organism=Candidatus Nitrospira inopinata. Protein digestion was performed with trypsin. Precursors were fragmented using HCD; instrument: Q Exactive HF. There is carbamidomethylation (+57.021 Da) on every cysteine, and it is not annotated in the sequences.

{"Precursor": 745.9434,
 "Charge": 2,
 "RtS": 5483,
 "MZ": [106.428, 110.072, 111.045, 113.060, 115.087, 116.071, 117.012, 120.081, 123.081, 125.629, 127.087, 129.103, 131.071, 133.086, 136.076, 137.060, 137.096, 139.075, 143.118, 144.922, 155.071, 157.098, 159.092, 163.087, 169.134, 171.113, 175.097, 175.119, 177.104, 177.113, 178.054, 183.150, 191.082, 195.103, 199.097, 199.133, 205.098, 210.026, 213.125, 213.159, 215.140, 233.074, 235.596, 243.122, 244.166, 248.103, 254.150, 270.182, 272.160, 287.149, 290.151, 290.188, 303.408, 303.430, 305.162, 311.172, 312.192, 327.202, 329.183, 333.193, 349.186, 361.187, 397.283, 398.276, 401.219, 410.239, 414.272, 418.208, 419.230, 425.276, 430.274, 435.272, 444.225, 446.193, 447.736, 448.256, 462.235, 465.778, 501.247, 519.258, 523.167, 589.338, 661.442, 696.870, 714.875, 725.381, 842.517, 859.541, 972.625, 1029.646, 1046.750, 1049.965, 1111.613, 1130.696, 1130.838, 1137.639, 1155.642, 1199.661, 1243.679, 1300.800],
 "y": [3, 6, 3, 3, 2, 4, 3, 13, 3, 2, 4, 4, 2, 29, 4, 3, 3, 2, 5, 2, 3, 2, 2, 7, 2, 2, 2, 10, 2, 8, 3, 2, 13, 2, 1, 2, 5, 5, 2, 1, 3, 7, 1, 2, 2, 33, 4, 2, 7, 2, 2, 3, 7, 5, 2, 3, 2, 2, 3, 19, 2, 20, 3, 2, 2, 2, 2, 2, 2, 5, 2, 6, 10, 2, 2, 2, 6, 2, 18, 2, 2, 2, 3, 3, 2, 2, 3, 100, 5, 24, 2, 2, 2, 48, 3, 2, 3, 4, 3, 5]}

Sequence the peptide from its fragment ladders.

Charge 2+ and m/z 745.9434 put the neutral mass of the precursor at 1489.872 Da.

For the y series, read from the C-terminus and start from water plus a proton (19.018):
y1 175.119: +156.101 = R
y3 435.272: +260.153 = a gap consistent with F + L/I
y5 661.442: +226.170 = a gap consistent with L/I + L/I
y7 859.541: +198.099 = a gap consistent with P + T
y8 972.625: +113.084 = L/I
y9 1029.646: +57.021 = G
y10 1130.696: +101.050 = T
y12 1300.800: +170.104 = a gap consistent with A + V, or G + L/I
MH+ exceeds the last y ion by 190.08, corresponding to F with the terminal +43.01

b series (read from the N-terminus; start 1.007, a proton):
b1 191.082: +190.075 = F with the terminal +43.01
b2 248.103: +57.021 = G
b3 361.187: +113.084 = L/I
b4 462.235: +101.048 = T
b5 519.258: +57.023 = G

Result: [Carbamyl]-FGLTGL[gap 198.099][gap 226.170][gap 260.153]R, incomplete where a mass is shown. Leu and Ile weigh the same, so both are written L.

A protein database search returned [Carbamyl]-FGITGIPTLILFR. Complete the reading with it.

The gap of 198.099 is PT, calculated 198.100.
The gap of 226.170 is LI, calculated 226.168.
The gap of 260.153 is LF, calculated 260.152.
Calculated mass 1489.866 Da; observed 1489.872 Da.

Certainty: 90%
Peak identities: imm. F at 120.08, int. GI-CO at 143.12, a1 at 163.09, int. GI at 171.11, y1 at 175.12, b1 at 191.08, int. IT at 215.14, b2 at 248.10, int. GIT-H2O at 254.15, int. GIT at 272.16, y2-NH3 at 305.16, int. IPT at 312.19, int. GITG at 329.18, a3 at 333.19, b3 at 361.19, int. IPTL at 425.28, y7++ at 430.27, y3 at 435.27, b4-H2O at 444.23, b4 at 462.24, b5-H2O at 501.25, b5 at 519.26, y5 at 661.44, y7-NH3 at 842.52, y7 at 859.54, y8 at 972.63, y9 at 1029.65, y10 at 1130.70, y12 at 1300.80